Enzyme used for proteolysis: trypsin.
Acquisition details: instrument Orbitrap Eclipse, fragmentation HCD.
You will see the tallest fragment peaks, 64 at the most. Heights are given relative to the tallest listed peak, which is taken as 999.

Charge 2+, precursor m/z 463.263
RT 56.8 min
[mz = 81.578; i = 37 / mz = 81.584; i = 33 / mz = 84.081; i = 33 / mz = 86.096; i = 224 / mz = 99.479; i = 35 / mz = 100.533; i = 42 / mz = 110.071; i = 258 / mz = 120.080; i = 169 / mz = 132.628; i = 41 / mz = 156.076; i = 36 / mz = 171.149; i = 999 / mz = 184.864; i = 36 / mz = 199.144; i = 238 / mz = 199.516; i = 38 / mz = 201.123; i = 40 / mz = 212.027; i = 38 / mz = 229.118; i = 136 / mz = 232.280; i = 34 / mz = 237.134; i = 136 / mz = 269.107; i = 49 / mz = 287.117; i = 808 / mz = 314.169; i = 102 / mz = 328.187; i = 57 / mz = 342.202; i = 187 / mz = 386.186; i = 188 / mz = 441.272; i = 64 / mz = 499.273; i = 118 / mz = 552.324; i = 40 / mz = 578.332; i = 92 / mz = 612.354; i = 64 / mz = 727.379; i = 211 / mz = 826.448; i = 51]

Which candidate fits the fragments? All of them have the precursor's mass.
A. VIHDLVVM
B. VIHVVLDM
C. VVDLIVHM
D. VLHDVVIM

C, namely VVDLIVHM.

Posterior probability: 0.99
Assignments: 86.096 -> imm L/I, 110.071 -> imm H, 171.149 -> a2, 199.144 -> b2, 201.123 -> int(DL-CO), 229.118 -> int(DL), 237.134 -> int(VH), 269.107 -> y2-H2O, 287.117 -> y2, 314.169 -> b3, 328.187 -> int(VDL), 342.202 -> int(DLI), 386.186 -> y3, 441.272 -> int(VDLI), 499.273 -> y4, 612.354 -> y5, 727.379 -> y6, 826.448 -> y7